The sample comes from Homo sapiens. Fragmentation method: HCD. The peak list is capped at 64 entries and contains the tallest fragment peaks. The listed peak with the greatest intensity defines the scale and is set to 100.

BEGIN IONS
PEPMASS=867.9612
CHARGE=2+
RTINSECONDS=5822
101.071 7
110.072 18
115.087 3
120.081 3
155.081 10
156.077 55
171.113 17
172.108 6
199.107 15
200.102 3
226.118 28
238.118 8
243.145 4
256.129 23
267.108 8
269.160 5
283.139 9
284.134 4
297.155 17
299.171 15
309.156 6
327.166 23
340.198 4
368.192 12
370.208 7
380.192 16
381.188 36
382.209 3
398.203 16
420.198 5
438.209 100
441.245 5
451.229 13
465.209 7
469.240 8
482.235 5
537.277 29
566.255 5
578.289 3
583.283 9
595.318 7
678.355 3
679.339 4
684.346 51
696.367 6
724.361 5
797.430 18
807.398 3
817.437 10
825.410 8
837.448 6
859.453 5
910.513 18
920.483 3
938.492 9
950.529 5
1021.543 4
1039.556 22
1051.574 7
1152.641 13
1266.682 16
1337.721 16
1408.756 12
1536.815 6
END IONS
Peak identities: 101.071 Imm-Q; 110.072 Imm-H; 120.081 Imm-F; 155.081 internal-PG; 156.077 y1; 171.113 a2; 199.107 b2; 200.102 internal-GAA; 226.118 internal-PQ; 238.118 b3-H2O; 256.129 b3; 267.108 y2-NH3; 283.139 internal-GPQ; 284.134 y2; 297.155 internal-PGAA; 299.171 a4; 309.156 b4-H2O; 327.166 b4; 368.192 internal-PGAAA; 370.208 a5; 380.192 b5-H2O; 381.188 y3; 382.209 internal-VGPQ; 398.203 b5; 420.198 y4-H2O; 438.209 y4; 441.245 a6; 451.229 b6-H2O; 469.240 b6; 482.235 internal-PGAAAN; 537.277 y5; 566.255 b7-NH3; 583.283 b7; 678.355 b8-H2O; 679.339 b8-NH3; 684.346 y6; 696.367 b8; 797.430 y7; 807.398 b9-H2O; 817.437 y16 2+; 825.410 b9; 859.453 precursor-NH3 2+; 910.513 y8; 920.483 b10-H2O; 938.492 b10; 1021.543 y9-H2O; 1039.556 y9; 1051.574 b11; 1152.641 y10; 1266.682 y11; 1337.721 y12; 1408.756 y13; 1536.815 y15
Call: TPGAAANLELIFVGPQH
Assignment confidence: secure, 99%
Runners-up: none
Theoretical neutral mass: 1733.9101 Da
Backbone bonds with an ion: 16 of 16
Protein match: Alpha-1B-glycoprotein (A1BG, P04217)
Protein positions: 448-464
Measured neutral mass: 1733.908 Da
Order not shown by the fragments: none